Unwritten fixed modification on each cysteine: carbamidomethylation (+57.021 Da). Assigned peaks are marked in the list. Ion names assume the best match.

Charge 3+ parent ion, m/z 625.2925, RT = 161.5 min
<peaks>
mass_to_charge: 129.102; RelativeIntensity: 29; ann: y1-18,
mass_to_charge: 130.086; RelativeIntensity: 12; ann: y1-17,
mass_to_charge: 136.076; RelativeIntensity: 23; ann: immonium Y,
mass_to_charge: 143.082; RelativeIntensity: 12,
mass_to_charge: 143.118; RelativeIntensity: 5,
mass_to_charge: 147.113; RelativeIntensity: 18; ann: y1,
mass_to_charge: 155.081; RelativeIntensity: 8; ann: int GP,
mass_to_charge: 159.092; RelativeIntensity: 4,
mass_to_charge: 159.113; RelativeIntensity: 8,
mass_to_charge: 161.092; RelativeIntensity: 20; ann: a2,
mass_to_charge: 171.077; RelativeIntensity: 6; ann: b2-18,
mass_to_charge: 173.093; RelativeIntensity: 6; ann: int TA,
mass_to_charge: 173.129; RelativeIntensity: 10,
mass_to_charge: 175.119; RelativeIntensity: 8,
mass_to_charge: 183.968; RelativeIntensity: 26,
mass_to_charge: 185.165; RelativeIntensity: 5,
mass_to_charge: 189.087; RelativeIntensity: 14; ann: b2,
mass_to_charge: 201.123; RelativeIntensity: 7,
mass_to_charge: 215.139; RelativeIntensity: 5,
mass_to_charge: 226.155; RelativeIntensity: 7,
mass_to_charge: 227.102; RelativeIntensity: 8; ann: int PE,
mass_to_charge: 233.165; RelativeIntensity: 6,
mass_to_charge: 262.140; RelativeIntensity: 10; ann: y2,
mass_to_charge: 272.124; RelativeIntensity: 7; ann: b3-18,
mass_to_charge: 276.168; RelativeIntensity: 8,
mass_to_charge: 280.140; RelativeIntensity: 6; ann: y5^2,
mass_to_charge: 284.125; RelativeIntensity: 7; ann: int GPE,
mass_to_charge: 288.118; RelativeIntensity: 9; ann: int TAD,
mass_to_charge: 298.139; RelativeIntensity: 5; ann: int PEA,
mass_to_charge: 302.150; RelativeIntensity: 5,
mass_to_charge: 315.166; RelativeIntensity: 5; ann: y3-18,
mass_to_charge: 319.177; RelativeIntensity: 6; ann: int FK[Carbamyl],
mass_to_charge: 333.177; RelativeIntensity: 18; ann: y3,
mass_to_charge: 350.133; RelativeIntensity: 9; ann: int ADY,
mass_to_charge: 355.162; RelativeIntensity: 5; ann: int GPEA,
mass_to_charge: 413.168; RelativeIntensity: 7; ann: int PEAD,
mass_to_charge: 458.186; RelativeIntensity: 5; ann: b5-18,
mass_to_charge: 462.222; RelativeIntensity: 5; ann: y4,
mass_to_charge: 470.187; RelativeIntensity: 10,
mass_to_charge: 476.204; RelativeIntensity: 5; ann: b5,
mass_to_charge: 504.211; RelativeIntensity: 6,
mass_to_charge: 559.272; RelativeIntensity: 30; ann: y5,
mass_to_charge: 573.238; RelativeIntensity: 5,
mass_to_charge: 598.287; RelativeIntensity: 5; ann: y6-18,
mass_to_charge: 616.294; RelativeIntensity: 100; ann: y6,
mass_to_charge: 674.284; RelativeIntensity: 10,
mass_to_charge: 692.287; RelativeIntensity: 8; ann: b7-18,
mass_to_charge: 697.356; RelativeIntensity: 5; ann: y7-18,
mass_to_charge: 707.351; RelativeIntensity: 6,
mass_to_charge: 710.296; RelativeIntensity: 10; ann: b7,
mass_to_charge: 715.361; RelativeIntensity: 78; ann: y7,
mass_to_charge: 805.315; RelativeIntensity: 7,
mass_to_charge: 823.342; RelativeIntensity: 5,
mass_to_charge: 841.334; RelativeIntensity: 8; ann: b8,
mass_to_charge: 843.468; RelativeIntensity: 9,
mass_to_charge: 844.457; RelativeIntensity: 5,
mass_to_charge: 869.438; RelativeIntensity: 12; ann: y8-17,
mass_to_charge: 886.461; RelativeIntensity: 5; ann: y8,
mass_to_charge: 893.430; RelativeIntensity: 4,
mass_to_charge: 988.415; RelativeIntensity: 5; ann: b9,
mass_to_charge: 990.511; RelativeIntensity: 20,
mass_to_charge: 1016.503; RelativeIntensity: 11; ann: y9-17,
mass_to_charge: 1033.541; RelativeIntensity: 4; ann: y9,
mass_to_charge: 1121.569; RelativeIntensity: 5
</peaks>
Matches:
1. TSTADYAMFK[Carbamyl]VGPEADK - 99%
Elemental formula: C81H124N20O29S
Precursor mass error: -0.4 ppm
Intensity explained: 72%
Backbone bonds with an ion: 12 of 16
Protein match: Fibrinogen gamma chain (FGG, P02679)
Protein's organism: Homo sapiens
Measured neutral mass: 1872.856 Da
Order taken from the database: T1-S2, T3-D5, Y6-A7

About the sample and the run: The sample analysed here came from Homo sapiens. The sample: material: high-grade serous ovarian tumour tissue; clinical group: high-grade serous ovarian cancer. Digestion: trypsin. The experiment used HCD for fragmentation.